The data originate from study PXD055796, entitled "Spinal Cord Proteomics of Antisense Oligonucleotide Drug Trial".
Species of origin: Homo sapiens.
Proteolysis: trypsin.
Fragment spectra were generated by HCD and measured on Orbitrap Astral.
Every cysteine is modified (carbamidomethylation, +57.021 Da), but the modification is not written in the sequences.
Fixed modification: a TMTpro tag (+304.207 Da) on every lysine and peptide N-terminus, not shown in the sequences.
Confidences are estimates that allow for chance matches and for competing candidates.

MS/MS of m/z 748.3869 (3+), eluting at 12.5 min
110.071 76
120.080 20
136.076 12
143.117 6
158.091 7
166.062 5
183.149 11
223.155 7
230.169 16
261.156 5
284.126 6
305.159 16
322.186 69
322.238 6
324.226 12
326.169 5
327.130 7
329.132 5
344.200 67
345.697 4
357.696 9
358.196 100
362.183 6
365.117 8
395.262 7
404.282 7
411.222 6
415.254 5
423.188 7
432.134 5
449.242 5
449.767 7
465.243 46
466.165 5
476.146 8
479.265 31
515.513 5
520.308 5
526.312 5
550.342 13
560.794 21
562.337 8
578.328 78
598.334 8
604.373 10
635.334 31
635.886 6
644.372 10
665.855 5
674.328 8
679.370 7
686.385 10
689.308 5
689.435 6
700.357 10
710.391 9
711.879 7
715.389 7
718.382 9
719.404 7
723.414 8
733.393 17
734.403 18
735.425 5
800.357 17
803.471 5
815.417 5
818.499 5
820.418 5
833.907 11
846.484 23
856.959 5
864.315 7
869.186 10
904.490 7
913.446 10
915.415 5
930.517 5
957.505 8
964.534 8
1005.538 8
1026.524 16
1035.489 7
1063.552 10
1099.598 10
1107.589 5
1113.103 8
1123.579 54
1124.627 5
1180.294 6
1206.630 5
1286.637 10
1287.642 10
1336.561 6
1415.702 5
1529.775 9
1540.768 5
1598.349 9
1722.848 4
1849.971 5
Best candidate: CIHLEYPLLAEYDFR, probability 99%
Mods: only the fixed ones | Molecular formula: C98[13C]7H156N22[15N]2O28S | Calculated mass: 2242.1417 Da | Matched intensity: 50% | Bonds covered: 10 of 14 | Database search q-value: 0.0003 | Stretches of unproven order: A10-D13, F14-R15
Fragment ions: 110.071 (Imm-H), 120.080 (Imm-F), 136.076 (Imm-Y), 158.091 (y1-NH3), 305.159 (y2-NH3), 322.186 (y2), 324.226 (internal PLL), 358.196 (b3++), 395.262 (internal PLLA), 465.243 (b1), 479.265 (b5++), 550.342 (a2), 560.794 (b6++), 578.328 (b2), 665.855 (b8++), 715.389 (b3), 800.357 (y6), 913.446 (y7), 957.505 (b5), 1026.524 (y8), 1123.579 (y9), 1286.637 (y10), 1287.642 (y10 isotope), 1415.702 (y11)